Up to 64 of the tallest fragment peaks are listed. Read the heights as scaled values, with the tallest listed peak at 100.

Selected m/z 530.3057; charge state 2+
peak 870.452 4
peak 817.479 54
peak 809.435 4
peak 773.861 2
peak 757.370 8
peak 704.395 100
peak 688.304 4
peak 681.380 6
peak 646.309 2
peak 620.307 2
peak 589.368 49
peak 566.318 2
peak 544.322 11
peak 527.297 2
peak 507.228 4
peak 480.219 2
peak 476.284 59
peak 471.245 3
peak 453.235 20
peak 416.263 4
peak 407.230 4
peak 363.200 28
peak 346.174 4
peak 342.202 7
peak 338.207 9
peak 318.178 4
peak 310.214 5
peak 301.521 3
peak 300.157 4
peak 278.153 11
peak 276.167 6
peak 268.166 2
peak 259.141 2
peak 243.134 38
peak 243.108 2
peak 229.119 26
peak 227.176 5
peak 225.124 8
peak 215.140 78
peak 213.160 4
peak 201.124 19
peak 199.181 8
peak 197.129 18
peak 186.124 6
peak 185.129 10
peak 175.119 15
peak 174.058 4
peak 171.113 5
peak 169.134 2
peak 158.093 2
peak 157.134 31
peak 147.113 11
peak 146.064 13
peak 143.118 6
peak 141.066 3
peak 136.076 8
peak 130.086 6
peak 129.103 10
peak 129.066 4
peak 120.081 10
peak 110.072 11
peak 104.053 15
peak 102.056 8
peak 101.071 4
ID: ELIDILSTR
Confidence: 99%
PTMs: none
Elemental formula: C46H82N12O16
Precursor mass error: -0.3 ppm
Matched intensity: 67%
Backbone bonds with an ion: 7 of 8
Protein: Succinyl-CoA:glutarate-CoA transferase (SUGCT, A0A8V0ZBX3)
Location: 337-345
Species: Gallus gallus
Precursor neutral mass: 1058.597 Da
Residues the ladder does not order: E1-L2
Ion assignments: 102.056 [a1]; 158.093 [y1-NH3]; 175.119 [y1]; 199.181 [int(LI-CO)]; 201.124 [int(LS)]; 215.140 [a2]; 225.124 [b2-H2O]; 227.176 [int(LI)]; 229.119 [int(ID)]; 243.134 [b2]; 259.141 [y2-NH3]; 276.167 [y2]; 338.207 [b3-H2O]; 342.202 [int(LID)]; 346.174 [y3-NH3]; 363.200 [y3]; 453.235 [b4-H2O]; 471.245 [b4]; 476.284 [y4]; 566.318 [b5-H2O]; 589.368 [y5]; 704.395 [y6]; 817.479 [y7]
Probably co-isolated: AIIEEYLHLNDMK, charge 3, m/z 530.27; its peaks: 147.113 [y1]; 185.129 [b2]; 278.153 [y2]; 507.228 [y4]; 620.307 [y5]; 757.370 [y6]; 870.452 [y7]

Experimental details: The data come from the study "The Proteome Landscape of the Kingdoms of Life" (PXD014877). Automated in-StageTip (PreOmics iST) lysis, reduction and alkylation at 95 °C, trypsin/LysC digestion; eukaryotic peptides fractionated into 8 high-pH reversed-phase fractions; nanoLC on uPAC micropillar columns, label-free DDA on Q Exactive HF-X. The peptides result from digestion with trypsin. Fragmented by HCD.